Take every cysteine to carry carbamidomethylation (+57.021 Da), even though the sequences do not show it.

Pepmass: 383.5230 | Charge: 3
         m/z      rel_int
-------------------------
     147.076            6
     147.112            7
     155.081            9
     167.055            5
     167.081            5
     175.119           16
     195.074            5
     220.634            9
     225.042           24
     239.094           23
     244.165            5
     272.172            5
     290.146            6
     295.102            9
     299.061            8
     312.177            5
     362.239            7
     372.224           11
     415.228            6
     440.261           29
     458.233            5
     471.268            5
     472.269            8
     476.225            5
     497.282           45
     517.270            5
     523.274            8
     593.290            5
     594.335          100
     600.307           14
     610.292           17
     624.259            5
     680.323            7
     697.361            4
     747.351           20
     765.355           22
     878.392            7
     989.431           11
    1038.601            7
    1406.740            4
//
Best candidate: K[Methyl]TNGGCPICK
Confidence in the match: 0.40
Alternatives: none in contention
Precursor neutral mass: 1147.547 Da
Assigned peaks: 147.112 = y1 | 244.165 = b2 | 415.228 = b4 | 517.270 = y4 | 989.431 = y9-NH3

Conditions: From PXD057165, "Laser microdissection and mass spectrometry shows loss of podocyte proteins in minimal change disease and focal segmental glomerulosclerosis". Source species: Homo sapiens. The sample: material: kidney glomeruli (laser-microdissected, FFPE biopsy); clinical group: membranous nephropathy. The proteins underwent trypsin digestion. The mass spectrometer was Q Exactive.